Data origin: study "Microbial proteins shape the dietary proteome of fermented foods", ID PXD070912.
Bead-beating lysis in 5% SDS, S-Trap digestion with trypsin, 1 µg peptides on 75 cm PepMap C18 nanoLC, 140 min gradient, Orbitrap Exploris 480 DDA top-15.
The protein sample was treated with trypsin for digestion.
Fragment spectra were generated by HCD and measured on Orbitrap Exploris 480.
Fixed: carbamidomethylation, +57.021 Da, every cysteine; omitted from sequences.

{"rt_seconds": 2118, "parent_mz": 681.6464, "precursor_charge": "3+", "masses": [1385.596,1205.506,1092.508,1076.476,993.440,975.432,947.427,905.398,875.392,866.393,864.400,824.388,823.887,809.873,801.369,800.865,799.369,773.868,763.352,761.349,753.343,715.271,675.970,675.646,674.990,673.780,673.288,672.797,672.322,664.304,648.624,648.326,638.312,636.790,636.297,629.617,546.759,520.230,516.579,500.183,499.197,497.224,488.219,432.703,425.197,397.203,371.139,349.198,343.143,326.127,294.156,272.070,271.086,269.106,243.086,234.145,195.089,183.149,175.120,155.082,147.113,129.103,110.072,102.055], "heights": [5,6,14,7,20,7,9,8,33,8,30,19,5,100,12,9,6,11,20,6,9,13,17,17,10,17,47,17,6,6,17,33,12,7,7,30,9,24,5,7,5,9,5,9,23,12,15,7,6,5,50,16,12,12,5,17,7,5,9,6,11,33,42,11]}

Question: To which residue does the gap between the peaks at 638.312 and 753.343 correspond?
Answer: Here the gap is 115.031, a match for aspartate (D) with its residue mass of 115.027.

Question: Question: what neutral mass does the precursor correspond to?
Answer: Neutral mass: 2041.917 Da; formula: (m/z − 1.00728) × 3.

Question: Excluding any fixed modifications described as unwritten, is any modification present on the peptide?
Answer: No, nothing to report.

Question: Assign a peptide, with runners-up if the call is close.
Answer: VGHMPSTKEEGHDFQESK
Assignment confidence: very strong

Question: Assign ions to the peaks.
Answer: y1 (147.113); y2 (234.145); y5 (638.312); y6 (753.343); y8 (947.427); y10 (1205.506); y13++ (761.349); y14++ (809.873); y15++ (875.392); y16+++ (629.617); y17+++ (648.624); b3 (294.156); b4 (425.197); b16++ (905.398); y14-H2O++ (800.865); y15-H2O++ (866.393); b12-H2O++ (636.790); a2 (129.103); a4 (397.203); prec-H2O+++ (675.646); prec-NH3+++ (675.970); GH internal (195.089); HM internal (269.106); GHM internal (326.127); PSTKEE internal (672.322); imm. E (102.055); imm. H (110.072); y14-H2O++ 13C (801.369)